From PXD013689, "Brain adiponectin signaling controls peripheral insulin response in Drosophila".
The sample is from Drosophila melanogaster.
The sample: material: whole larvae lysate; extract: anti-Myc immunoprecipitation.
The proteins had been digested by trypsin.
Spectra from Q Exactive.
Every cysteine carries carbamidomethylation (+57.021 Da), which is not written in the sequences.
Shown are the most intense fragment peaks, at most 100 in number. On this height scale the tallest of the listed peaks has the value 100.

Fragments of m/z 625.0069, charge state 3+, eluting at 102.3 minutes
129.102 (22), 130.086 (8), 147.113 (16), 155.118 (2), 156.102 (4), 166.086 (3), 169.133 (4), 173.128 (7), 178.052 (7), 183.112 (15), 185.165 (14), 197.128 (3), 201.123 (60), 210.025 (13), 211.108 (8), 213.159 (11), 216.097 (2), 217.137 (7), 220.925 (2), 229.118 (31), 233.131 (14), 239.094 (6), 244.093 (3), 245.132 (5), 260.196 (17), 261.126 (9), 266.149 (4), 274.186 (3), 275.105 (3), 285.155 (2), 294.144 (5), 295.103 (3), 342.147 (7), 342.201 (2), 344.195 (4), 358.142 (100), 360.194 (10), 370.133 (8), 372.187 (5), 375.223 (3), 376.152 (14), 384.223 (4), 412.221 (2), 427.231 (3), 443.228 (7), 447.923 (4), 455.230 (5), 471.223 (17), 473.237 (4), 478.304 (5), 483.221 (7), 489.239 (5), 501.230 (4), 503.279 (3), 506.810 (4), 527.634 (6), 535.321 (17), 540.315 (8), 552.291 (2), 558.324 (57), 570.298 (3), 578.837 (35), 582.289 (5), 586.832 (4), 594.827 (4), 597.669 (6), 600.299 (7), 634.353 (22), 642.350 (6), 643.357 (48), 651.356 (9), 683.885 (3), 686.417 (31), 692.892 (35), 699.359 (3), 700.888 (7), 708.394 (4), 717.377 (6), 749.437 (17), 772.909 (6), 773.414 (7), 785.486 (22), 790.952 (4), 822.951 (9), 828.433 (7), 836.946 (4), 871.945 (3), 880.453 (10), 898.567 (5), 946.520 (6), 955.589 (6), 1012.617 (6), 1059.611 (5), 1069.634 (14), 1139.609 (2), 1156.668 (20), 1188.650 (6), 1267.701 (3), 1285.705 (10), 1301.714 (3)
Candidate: LSQENIELTKDVQDLK
Est. probability: 0.90
Modified residues: none; Calculated monoisotopic mass: 1871.9840 Da; Error: +7.9 ppm; Backbone bonds with an ion: 13 of 15; Protein match: Paramyosin, long form (Prm, P35415); Residues: 209-224; Organism: Drosophila melanogaster; Neutral mass: 1871.999 Da
Fragment assignments:
ion	m/z
b2	201.123
y1-H2O	129.102
y2	260.196
y1	147.113
b2-H2O	183.112
y15^2	880.453
y1-NH3	130.086
a2	173.128
y13^2+i	773.414
y7-NH3	828.433
y10	1188.650
y6	717.377
y13^2	772.909
y8	946.520
y9	1059.611
y14^2	836.946
y12^2	708.394
y10^2	594.827
y6-H2O	699.359
y11	1301.714
b10-NH3^2	570.298
y3	375.223
y4	503.279
y15-NH3^2	871.945
b10-NH3	1139.609